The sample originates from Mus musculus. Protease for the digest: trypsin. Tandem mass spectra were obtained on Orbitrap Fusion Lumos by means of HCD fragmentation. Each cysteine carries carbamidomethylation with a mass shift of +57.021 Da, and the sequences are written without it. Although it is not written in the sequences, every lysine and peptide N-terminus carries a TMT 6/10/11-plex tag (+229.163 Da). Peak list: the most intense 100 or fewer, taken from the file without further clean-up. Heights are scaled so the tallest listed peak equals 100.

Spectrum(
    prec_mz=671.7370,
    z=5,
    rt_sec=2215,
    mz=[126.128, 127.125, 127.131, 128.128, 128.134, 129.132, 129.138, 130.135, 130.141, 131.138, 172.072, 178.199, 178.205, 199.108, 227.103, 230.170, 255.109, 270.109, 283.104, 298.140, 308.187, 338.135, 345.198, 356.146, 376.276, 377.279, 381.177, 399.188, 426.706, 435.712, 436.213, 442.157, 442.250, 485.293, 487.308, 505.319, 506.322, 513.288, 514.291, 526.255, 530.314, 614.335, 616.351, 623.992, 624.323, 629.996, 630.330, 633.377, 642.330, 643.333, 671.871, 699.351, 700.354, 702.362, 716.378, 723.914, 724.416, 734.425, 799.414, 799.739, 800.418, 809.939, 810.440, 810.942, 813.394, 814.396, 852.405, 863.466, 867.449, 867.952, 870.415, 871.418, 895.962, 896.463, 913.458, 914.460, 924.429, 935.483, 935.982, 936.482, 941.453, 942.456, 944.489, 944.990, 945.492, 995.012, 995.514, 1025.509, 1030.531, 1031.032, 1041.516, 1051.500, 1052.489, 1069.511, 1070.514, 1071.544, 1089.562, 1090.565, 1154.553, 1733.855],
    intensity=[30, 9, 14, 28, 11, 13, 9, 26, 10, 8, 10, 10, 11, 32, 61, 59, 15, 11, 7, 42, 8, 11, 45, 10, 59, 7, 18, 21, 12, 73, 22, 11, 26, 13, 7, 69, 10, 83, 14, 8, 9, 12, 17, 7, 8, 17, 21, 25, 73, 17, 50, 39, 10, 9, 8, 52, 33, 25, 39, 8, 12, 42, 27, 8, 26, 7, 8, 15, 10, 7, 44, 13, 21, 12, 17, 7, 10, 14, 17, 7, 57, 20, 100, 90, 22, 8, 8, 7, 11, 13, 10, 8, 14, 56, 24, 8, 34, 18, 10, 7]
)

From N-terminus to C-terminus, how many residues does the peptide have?
Peptide length = 26 residues.

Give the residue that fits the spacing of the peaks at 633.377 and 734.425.
Observed difference: 101.048. Matching residue: threonine (T). Residue mass: 101.048.

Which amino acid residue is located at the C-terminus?
It is lysine (K).

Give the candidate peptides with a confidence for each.
DPAEGNGAQPEATPGDGDKPEETQEK
Certainty: 99%

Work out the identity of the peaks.
y1 (376.276), y2 (505.319), y3 (633.377), y4 (734.425), y5 (863.466), y7 (1089.562), y8^2 (723.914), y10^2 (809.939), y11^2 (867.449), y12^2 (895.962), y13^2 (944.489), y13^3 (629.996), y14^2 (995.012), y15^2 (1030.531), b1 (345.198), b2 (442.250), b3 (513.288), b4 (642.330), b5 (699.351), b6 (813.394), b7 (870.415), b8 (941.453), b9 (1069.511), y2-H2O (487.308), y3-NH3 (616.351), y3-H2O^2 (308.187), y7-H2O (1071.544), y13-H2O^2 (935.483), b7-H2O (852.405), b8-NH3 (924.429), b9-H2O (1051.500), b9-NH3 (1052.489), a3 (485.293), a4 (614.335), a8 (913.458), a9 (1041.516), GN internal (172.072), TP internal (199.108), PE internal (227.103), PGD internal (270.109), PAE internal (298.140), PEE-H2O internal (338.135), PEE internal (356.146), PEAT internal (399.188), PGDGD internal (442.157), GDK internal (530.314), PGDGDK internal (799.414), tag ion (230.170), tag reporter (126.128), tag reporter (127.125), tag reporter (127.131), tag reporter (128.128), tag reporter (128.134), tag reporter (129.132), tag reporter (129.138), tag reporter (130.135), tag reporter (130.141), tag reporter (131.138), y1 M+1 (377.279), y2 M+1 (506.322), b3 M+1 (514.291), y13^3 M+1 (630.330), b4 M+1 (643.333), b5 M+1 (700.354), y8^2 M+1 (724.416), PGDGDK internal M+1 (800.418), y10^2 M+1 (810.440), y10^2 M+2 (810.942), b6 M+1 (814.396), y11^2 M+1 (867.952), b7 M+1 (871.418), y12^2 M+1 (896.463), a8 M+1 (914.460), y13-H2O^2 M+1 (935.982), y13-H2O^2 M+2 (936.482), b8 M+1 (942.456), y13^2 M+1 (944.990), y13^2 M+2 (945.492), y14^2 M+1 (995.514), y15^2 M+1 (1031.032), b9 M+1 (1070.514), y7 M+1 (1090.565)

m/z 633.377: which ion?
Ion y3 is the peak at m/z 633.377: the last 3 residues (QEK), charge 1+.

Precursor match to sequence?
m/z calculated: 671.7366. Resulting error: +0.5 ppm.

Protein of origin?
Neutral alpha-glucosidase AB (Ganab, Q8BHN3), residues 192 to 217.

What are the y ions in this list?
y1, y2, y3, y4, y5, y7, y8, y10, y11, y12, y13, y14 and y15.